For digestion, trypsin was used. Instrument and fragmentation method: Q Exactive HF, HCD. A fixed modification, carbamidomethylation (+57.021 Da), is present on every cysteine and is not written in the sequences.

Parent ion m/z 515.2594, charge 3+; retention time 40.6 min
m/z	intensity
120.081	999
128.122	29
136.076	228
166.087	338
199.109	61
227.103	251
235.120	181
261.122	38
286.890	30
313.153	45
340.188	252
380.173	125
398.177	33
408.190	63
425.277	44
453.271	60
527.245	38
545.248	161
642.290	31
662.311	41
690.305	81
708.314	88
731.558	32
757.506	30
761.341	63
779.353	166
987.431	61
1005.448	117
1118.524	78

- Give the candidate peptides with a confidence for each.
  HPYFYAPELLFF (99%)

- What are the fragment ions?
  166.087	y1
313.153	y2
235.120	b2
398.177	b3
545.248	b4
708.314	b5
779.353	b6
1005.448	b8
1118.524	b9
380.173	b3-H2O
527.245	b4-H2O
690.305	b5-H2O
761.341	b6-H2O
987.431	b8-H2O
199.109	int(PE-CO)
227.103	int(PE)
261.122	int(PY)
340.188	int(PEL)
408.190	int(PYF)
453.271	int(PELL)
642.290	int(PYFYA)
120.081	imm F
136.076	imm Y

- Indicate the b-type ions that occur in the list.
  b2, b3, b4, b5, b6, b8 and b9.

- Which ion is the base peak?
  The ion at m/z 120.081 is imm F, corresponding to the immonium ion of phenylalanine.

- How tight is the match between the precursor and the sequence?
  Compared with the calculated m/z (515.2589), the error amounts to +1.1 ppm.